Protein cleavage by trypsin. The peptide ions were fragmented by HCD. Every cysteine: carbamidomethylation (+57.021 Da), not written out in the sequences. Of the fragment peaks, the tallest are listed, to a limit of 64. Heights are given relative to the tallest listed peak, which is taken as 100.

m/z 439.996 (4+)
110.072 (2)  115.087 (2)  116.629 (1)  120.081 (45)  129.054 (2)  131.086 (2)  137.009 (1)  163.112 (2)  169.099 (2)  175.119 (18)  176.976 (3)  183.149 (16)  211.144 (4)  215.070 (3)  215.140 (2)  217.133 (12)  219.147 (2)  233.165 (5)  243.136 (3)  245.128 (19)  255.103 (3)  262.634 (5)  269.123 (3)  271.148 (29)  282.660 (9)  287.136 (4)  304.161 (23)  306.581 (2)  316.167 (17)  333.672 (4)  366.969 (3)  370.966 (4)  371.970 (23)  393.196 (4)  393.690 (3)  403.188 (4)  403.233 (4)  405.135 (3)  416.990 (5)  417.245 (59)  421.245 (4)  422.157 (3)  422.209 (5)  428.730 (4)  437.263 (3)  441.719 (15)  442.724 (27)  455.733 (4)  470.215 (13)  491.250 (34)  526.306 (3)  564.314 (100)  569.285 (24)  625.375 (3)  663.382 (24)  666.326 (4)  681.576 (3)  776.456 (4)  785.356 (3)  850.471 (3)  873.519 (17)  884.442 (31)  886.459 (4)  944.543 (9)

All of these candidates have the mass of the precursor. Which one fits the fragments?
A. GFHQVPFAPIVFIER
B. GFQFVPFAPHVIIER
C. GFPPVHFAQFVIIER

A, sequence GFHQVPFAPIVFIER. Matched fragment ions of the b and y series: 15 for A, 4 for B and 6 for C.

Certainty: very strong, 99%
Peaks accounted for: 110.072 H immonium, 120.081 F immonium, 169.099 internal AP, 175.119 y1, 183.149 internal PI-CO, 211.144 internal PI, 215.140 internal IE-CO, 217.133 internal PF-CO, 243.136 internal IE, 245.128 internal PF, 282.660 y4 2+, 287.136 y2-NH3, 304.161 y2, 316.167 internal PFA, 333.672 b6 2+, 417.245 y3, 437.263 y7 2+, 442.724 b8 2+, 470.215 b4, 491.250 b9 2+, 564.314 y4, 569.285 b5, 625.375 internal PFAPIV, 663.382 y5, 850.471 y14 2+, 873.519 y7, 884.442 b8